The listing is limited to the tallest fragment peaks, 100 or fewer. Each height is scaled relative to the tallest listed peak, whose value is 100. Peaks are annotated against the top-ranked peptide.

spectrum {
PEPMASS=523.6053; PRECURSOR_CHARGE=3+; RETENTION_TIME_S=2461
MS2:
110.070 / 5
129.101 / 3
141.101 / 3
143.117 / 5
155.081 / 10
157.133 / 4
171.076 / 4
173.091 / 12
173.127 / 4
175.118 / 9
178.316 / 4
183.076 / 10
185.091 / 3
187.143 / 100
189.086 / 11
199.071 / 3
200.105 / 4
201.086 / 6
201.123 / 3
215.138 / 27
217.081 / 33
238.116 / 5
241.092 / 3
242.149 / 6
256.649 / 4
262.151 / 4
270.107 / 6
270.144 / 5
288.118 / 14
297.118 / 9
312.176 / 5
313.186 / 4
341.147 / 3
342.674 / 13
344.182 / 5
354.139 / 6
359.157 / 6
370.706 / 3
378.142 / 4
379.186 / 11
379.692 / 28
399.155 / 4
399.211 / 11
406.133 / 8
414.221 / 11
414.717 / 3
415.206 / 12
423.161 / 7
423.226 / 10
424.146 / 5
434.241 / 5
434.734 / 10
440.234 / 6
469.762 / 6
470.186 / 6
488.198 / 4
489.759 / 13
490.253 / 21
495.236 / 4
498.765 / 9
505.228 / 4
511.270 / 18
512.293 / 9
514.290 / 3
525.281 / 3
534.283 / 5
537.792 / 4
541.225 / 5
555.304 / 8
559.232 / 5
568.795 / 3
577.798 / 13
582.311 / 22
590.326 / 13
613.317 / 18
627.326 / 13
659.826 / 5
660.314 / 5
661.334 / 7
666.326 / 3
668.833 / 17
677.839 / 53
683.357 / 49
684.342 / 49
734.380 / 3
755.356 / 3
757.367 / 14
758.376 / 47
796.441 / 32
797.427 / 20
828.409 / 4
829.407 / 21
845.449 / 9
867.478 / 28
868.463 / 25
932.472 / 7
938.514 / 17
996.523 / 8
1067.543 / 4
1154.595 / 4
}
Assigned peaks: 175.118 (y1), 312.176 (y2), 440.234 (y3), 511.270 (y4), 582.311 (y5), 683.357 (y6), 796.441 (y7), 867.478 (y8), 434.241 (y8^2), 938.514 (y9), 469.762 (y9^2), 534.283 (y10^2), 1154.595 (y11), 577.798 (y11^2), 613.317 (y12^2), 677.839 (y13^2), 734.380 (y14^2), 215.138 (b2), 344.182 (b3), 666.326 (y6-NH3), 525.281 (y10-H2O^2), 568.795 (y11-H2O^2), 668.833 (y13-H2O^2), 755.356 (b8-H2O), 187.143 (a2), 155.081 (int(TA-H2O)), 173.091 (int(TA)), 183.076 (int(EA-H2O)), 189.086 (int(SE-CO)), 199.071 (int(SE-H2O)), 200.105 (int(AQ)), 201.086 (int(EA)), 217.081 (int(SE)), 270.107 (int(EAS-H2O)), 288.118 (int(EAS)), 359.157 (int(ASEA)), 110.070 (imm. H)
Possible identities:
  TLEASEAALTAAQHR (99%)
Mods: none
Calculated monoisotopic mass: 1567.7954 Da
Error: -0.9 ppm
Explained intensity: 51%

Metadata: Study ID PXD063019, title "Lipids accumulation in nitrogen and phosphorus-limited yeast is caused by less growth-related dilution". Species listed for the study: Yarrowia lipolytica and Rhodotorula toruloides. Experimental condition: strain: IFO0880; material: cells; method: label-free data-dependent acquisition, Orbitrap Fusion Lumos. The protein sample was treated with trypsin for digestion. Dissociation method: HCD.